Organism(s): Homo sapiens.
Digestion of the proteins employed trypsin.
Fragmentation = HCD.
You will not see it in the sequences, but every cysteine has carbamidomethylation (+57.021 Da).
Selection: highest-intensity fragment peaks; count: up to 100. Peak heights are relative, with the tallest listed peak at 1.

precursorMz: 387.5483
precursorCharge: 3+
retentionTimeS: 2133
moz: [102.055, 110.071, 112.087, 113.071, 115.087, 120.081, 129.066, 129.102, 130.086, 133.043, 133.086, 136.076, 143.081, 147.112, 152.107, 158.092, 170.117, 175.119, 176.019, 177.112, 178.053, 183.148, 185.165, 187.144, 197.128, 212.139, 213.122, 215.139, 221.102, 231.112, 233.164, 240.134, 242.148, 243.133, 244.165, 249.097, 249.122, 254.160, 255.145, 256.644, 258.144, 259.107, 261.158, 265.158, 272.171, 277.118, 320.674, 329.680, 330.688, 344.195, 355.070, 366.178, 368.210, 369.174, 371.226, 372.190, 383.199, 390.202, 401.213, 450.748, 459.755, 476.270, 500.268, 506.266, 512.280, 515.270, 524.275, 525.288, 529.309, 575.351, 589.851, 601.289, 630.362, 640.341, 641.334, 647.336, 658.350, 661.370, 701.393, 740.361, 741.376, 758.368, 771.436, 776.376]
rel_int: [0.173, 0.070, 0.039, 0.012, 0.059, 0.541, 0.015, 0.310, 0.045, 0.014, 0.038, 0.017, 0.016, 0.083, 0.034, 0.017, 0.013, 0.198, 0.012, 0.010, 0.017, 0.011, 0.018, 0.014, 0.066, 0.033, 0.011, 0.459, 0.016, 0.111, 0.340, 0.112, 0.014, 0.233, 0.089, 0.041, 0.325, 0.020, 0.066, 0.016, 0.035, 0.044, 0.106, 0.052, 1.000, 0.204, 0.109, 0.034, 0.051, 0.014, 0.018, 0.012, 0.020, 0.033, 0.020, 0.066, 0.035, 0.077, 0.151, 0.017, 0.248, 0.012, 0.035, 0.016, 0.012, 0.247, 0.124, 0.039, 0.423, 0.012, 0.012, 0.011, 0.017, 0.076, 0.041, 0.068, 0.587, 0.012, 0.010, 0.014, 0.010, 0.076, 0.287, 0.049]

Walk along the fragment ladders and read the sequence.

With a charge of 3+, the precursor at m/z 387.5483 amounts to 1159.623 Da as a neutral molecule.

y series, read from the C-terminus, beginning at water plus a proton (19.018):
y1 175.119: +156.101 = R
y2 272.171: +97.052 = P
y3 401.213: +129.042 = E
y4 529.309: +128.096 = K
y5 658.350: +129.041 = E
y6 771.436: +113.086 = L/I
The last y ion falls 389.19 short of MH+, which corresponds to an open gap

Here is the b series, read from the N-terminus and starting from a proton (1.007):
b2 243.133: +242.126 = possibly E + L/I, or K + N (order not shown)
b3 390.202: +147.069 = F

Putting the steps together: <gap 242.126>FLEKEPR. This is not a full sequence. Mass does not tell L from I, so L stands for either.

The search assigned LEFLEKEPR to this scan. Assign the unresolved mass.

The gap of 242.126 is LE, calculated 242.127.
Peptide mass: 1159.624 Da (calculated).

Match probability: 0.99
Fragment assignments: {"175.119": "y1+", "272.171": "y2+", "401.213": "y3+", "529.309": "y4+", "265.158": "y4++", "658.350": "y5+", "329.680": "y5++", "771.436": "y6+", "459.755": "y7++", "524.275": "y8++", "243.133": "b2+", "390.202": "b3+", "158.092": "y1-NH3+", "254.160": "y2-H2O+", "255.145": "y2-NH3+", "383.199": "y3-H2O+", "512.280": "y4-NH3+", "256.644": "y4-NH3++", "640.341": "y5-H2O+", "320.674": "y5-H2O++", "450.748": "y7-H2O++", "515.270": "y8-H2O++", "372.190": "b3-H2O+", "215.139": "a2+", "233.164": "int. FL-CO", "240.134": "int. EK-H2O", "249.122": "int. EF-CO", "258.144": "int. EK", "259.107": "int. EF-H2O", "261.158": "int. FL", "277.118": "int. EF", "371.226": "int. LEK", "500.268": "int. LEKE", "102.055": "imm E", "112.087": "imm R-NH3", "120.081": "imm F"}